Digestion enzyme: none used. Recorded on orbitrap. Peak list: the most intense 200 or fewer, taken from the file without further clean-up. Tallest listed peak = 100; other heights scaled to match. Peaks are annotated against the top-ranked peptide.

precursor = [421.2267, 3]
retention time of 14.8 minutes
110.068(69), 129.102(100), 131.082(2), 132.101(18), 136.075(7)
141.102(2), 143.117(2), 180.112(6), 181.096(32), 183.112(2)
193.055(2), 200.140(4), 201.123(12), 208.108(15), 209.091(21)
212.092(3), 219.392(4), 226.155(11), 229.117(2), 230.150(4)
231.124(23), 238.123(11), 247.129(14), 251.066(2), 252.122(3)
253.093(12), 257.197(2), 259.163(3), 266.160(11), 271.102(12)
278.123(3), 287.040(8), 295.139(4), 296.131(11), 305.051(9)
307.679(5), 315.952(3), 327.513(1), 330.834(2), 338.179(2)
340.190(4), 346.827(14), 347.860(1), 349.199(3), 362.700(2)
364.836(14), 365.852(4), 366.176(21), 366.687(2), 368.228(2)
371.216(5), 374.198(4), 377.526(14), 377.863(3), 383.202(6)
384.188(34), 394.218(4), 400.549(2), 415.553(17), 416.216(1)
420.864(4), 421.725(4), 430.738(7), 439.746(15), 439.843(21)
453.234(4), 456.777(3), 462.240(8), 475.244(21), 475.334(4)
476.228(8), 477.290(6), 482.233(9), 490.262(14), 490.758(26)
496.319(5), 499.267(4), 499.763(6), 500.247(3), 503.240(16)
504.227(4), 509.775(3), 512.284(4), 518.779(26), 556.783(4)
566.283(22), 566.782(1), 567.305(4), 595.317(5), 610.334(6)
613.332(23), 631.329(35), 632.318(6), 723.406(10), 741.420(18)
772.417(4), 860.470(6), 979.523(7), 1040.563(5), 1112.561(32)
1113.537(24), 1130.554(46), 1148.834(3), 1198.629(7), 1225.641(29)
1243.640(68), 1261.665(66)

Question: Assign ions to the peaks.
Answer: [(132.101, "y1"), (247.129, "y2"), (512.284, "y4"), (613.332, "y5"), (741.420, "y6"), (371.216, "y6++"), (518.779, "y9++"), (567.305, "y10++"), (384.188, "b4"), (439.746, "b8++"), (1130.554, "b10"), (229.117, "y2-H2O"), (595.317, "y5-H2O"), (723.406, "y6-H2O"), (362.700, "y6-NH3++"), (509.775, "y9-H2O++"), (208.108, "b2-H2O"), (209.091, "b2-NH3"), (295.139, "b3-H2O"), (366.176, "b4-H2O"), (503.240, "b5-H2O"), (504.227, "b5-NH3"), (252.122, "b5-H2O++"), (631.329, "b6-H2O"), (632.318, "b6-NH3"), (366.687, "b7-H2O++"), (860.470, "b8-H2O"), (430.738, "b8-H2O++"), (499.267, "b9-H2O++"), (499.763, "b9-NH3++"), (1112.561, "b10-H2O"), (1113.537, "b10-NH3"), (556.783, "b10-H2O++"), (415.553, "p-NH3+++"), (1261.665, "p"), (230.150, "internal KT"), (253.093, "internal HD"), (266.160, "internal HK"), (482.233, "internal TKHD"), (110.068, "immonium H")]

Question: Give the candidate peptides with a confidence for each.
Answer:
1. QPSAHKTKHDL: 99%

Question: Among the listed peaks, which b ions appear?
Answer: b4, b8 and b10.

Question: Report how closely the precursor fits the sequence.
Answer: We calculate m/z 421.2264, so the error is +0.6 ppm.

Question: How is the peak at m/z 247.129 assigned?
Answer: The ion at m/z 247.129 is y2, corresponding to the last 2 residues (DL), charge 1+.

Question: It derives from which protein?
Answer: Cleavage and polyadenylation specificity factor subunit 2 (CPSF2, Q9P2I0), residues 431 to 441.